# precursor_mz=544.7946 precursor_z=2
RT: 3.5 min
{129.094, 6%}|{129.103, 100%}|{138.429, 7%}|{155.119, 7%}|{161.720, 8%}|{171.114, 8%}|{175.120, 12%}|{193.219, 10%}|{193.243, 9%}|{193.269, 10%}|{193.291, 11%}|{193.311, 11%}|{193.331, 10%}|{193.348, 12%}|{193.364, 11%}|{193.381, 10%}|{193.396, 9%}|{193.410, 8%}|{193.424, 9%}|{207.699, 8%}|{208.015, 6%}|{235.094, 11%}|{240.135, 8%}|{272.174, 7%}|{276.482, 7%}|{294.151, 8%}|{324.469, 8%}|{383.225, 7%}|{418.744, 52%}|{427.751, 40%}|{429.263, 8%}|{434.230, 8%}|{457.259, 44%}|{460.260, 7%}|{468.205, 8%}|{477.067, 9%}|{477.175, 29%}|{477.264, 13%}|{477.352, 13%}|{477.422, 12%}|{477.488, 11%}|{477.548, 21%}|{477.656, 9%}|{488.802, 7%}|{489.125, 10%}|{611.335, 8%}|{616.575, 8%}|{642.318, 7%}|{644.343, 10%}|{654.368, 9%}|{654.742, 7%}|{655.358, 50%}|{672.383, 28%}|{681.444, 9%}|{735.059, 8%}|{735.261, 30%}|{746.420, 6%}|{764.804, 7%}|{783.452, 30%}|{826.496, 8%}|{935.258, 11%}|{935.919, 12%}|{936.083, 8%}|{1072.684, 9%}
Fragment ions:
235.094: y2
434.230: y4
457.259: b4
655.358: b6
783.452: b7
427.751: b8^2
383.225: b7-H2O^2
418.744: b8-H2O^2
429.263: a4
Best match: RTQAPTKASE, probability 90%
Elemental formula: C44H77N15O17 | Matched intensity: 28% | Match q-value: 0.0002 | Protein match: Large ribosomal subunit protein eL29 (RPL29, P47914) | Location: 150-159 | Precursor neutral mass: 1087.575 Da | Residues whose order the peaks leave open: R1-A4, P5-T6, S9-E10

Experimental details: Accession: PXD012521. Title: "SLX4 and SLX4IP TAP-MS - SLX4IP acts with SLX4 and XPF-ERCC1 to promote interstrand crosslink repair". The sample was taken from Homo sapiens. Peptides were produced with trypsin as the protease. For these measurements the instrument was Q Exactive and fragmentation was done by HCD.